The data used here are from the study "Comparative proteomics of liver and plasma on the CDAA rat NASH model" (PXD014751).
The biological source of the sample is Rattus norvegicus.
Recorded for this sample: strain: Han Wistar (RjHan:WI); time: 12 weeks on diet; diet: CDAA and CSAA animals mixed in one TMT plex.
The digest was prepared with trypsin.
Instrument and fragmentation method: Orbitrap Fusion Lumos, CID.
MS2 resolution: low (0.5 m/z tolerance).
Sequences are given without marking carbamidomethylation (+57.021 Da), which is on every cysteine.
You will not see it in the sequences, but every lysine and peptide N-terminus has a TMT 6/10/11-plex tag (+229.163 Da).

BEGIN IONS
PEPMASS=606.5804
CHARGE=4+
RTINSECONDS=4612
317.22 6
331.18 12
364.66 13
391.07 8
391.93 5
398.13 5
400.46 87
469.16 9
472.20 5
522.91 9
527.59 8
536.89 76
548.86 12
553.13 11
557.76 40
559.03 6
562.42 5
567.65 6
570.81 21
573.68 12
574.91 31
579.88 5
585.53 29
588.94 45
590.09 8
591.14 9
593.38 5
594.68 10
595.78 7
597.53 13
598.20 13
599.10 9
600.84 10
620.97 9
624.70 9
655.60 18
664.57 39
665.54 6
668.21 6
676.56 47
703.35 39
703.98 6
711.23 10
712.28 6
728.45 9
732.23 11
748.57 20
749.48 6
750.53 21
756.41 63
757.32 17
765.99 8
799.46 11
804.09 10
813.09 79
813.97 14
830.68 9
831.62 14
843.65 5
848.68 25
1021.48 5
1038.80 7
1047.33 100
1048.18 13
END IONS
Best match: SPTKAEPASPAEAPQGDRR 99%
PTMs: only the fixed ones | Error: -1.9 ppm | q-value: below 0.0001 | Organism: Rattus norvegicus | Precursor neutral mass: 2422.292 Da
Fragment ions:
b17^2 1047.33
y7^2 400.46
b12^2 813.09
b6^2 536.89
y13^2 676.56
b9^2 664.57
y18^3 703.35
b7^2 585.53
b13^2 848.68
b18^3 750.53
b11^2 748.57
b9-H2O^2 655.60
y6^2 364.66
y10^2 548.86
y2 331.18
y7 799.46
b12-H2O^2 804.09
y6 728.45
b8^2 620.97
b10-H2O^2 703.98
b1 317.22